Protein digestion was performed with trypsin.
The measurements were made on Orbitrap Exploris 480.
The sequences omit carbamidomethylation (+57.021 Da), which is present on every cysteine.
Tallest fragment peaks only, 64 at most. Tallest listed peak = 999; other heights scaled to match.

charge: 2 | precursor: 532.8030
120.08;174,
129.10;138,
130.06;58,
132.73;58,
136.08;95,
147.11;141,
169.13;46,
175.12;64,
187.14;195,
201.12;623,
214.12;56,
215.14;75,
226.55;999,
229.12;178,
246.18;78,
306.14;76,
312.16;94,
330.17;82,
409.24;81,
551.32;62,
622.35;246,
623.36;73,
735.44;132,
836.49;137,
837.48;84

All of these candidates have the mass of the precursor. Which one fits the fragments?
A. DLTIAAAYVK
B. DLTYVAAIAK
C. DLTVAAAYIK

A; DLTIAAAYVK. Matched b and y ion counts: 9 for A, 5 for B and 5 for C.

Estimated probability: 99%
Peak identities: y1-H2O 129.10; Imm-Y 136.08; y1 147.11; internal LT-CO 187.14; a2 201.12; internal AAA 214.12; internal LT 215.14; b2 229.12; y2 246.18; internal AAY 306.14; b3-H2O 312.16; b3 330.17; y3 409.24; y5 551.32; y6 622.35; y7 735.44; y8 836.49